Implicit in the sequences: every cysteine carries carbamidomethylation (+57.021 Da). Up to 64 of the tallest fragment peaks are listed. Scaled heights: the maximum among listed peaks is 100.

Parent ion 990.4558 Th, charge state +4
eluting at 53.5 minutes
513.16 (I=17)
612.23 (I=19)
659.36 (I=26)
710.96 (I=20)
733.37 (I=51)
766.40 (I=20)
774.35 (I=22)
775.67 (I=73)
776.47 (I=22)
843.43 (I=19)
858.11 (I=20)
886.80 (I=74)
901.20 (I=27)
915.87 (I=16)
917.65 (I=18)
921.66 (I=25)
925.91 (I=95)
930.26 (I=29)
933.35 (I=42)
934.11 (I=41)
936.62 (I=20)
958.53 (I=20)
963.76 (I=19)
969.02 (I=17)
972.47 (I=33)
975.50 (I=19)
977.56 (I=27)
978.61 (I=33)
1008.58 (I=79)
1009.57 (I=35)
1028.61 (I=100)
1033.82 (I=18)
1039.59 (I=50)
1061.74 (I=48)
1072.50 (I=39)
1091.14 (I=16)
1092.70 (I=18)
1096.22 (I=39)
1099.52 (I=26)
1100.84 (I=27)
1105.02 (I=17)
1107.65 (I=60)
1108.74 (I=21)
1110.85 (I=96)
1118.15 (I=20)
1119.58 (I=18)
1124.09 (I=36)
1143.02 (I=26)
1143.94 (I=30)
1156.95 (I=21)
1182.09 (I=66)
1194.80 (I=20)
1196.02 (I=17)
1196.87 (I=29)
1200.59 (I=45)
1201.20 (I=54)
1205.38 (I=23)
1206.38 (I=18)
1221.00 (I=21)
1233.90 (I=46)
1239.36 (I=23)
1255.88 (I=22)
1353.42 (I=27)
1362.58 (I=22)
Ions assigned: 659.36 y6, 774.35 y7 +D, 921.66 y8 +F, 1008.58 y9 +S, 1107.65 y10 +V, 1099.52 y20(2+), 733.37 y20(3+), 1156.95 y21(2+) +D, 1200.59 y22(2+) +S, 1028.61 y28(3+), 1061.74 y29(3+) +V, 1110.85 y30(3+) +F, 1182.09 y32(3+) +DV, 1205.38 b22(2+), 1362.58 b25(2+) +EGQ[+0.9840], 513.16 b5-18, 612.23 b6-18, 1009.57 y9 M+1, 1108.74 y10 M+1
Best candidate: ENGDDVFVHFSAIQSDGFKSLDEGQ[+0.9840]KVSFDVEQGAR 0.70
Precursor neutral mass: 3957.794 Da

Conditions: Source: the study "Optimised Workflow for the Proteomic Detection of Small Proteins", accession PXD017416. Biological source: Bacillus subtilis subsp. subtilis str. 168. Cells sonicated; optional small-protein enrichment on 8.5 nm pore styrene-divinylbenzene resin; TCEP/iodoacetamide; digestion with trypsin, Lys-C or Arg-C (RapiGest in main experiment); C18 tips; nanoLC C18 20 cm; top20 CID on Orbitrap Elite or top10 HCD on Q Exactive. The protein sample was treated with trypsin for digestion. Ions fragmented via CID. Fragment tolerance: 0.5 m/z.